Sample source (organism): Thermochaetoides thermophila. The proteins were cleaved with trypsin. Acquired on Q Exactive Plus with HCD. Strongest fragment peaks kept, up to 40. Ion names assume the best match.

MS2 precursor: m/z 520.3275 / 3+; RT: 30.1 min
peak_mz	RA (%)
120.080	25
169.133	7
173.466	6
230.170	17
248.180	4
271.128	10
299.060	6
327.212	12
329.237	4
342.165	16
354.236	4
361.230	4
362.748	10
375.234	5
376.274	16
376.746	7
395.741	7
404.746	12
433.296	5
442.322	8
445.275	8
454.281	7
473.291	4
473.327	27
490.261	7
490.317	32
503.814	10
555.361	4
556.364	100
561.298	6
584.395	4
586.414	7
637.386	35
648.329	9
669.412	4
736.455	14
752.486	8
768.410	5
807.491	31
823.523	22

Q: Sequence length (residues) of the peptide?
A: A total of 10 residues.

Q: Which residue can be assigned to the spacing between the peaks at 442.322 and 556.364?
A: Difference 114.042, in line with asparagine (N) (residue mass 114.043).

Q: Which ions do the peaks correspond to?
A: 120.08 F immonium; 230.17 intact tag; 329.24 b1; 376.27 y1; 442.32 b2; 473.29 y2-NH3; 490.32 y2; 556.36 b3; 637.39 y3; 736.46 y4; 752.49 b5; 807.49 y5; 823.52 b6

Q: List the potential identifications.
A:
- (tmt)-VLNPVAVFNK(tmt) [very strong]